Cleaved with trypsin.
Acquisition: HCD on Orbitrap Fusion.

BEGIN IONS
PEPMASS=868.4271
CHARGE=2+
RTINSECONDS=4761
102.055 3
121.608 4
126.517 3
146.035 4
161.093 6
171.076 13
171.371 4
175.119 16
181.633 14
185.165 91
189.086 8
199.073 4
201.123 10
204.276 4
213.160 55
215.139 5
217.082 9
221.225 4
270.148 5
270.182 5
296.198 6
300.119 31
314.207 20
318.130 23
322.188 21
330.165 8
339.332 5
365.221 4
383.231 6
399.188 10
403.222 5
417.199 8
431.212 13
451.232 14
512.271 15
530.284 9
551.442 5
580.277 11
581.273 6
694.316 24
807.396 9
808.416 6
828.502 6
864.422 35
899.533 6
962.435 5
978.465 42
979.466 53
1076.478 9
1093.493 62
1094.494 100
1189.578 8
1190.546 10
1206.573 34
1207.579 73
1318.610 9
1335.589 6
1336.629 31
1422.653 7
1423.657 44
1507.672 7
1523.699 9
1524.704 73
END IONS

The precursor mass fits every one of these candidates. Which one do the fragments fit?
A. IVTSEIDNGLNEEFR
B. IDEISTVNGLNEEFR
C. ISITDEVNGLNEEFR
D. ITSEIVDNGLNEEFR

It is A, IVTSEIDNGLNEEFR. How many b and y ions match? 15 for A, 8 for B, 13 for C and 11 for D.

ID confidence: secure, 99%
Identified fragments: 102.055 is immonium E, 161.093 is internal TS-CO, 171.076 is internal TS-H2O, 175.119 is y1, 185.165 is a2, 189.086 is internal TS, 199.073 is internal SE-H2O, 201.123 is internal VT, 213.160 is b2, 217.082 is internal SE, 296.198 is b3-H2O, 300.119 is internal TSE-H2O, 314.207 is b3, 318.130 is internal TSE, 322.188 is y2, 330.165 is internal SEI, 383.231 is b4-H2O, 417.199 is internal VTSE, 431.212 is internal TSEI, 451.232 is y3, 512.271 is b5-H2O, 530.284 is b5, 580.277 is y4, 694.316 is y5, 807.396 is y6, 864.422 is y7, 978.465 is y8, 1093.493 is y9, 1206.573 is y10, 1422.653 is y12, 1523.699 is y13